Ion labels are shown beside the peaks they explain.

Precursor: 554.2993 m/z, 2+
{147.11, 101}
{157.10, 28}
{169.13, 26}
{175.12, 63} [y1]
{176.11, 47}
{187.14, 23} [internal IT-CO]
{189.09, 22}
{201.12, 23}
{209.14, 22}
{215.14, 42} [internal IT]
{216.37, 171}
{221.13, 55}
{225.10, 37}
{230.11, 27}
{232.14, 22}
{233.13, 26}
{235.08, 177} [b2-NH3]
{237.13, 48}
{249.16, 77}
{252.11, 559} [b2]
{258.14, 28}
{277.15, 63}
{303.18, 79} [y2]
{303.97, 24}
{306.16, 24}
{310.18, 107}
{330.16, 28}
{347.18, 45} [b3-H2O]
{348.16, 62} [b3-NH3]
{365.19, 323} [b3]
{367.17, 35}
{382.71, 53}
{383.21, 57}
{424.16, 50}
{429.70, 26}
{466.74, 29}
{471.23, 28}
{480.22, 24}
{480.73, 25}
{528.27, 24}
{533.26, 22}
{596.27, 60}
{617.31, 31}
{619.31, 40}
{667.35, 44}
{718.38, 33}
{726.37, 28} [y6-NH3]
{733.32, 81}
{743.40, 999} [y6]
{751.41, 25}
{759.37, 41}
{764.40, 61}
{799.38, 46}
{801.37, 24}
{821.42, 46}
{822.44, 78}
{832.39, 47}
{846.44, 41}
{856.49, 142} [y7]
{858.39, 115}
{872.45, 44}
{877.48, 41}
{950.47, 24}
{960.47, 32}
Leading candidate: NHIPITEQR
Estimated confidence: 0.99
Also possible: none found
Modifications: none | Chemical formula: C47H78N16O15 | Mass error: +0.7 ppm | Intensity explained: 52% | Source protein: Gem-associated protein 6 (GEMIN6, Q2KHW8) | Location: 112-120 | Measured neutral mass: 1106.584 Da

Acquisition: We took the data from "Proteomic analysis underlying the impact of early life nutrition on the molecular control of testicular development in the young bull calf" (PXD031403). The sample material stems from Bos taurus. The sample: material: testes parenchyma. Proteins were cut into peptides with trypsin. Setup: Q Exactive, HCD.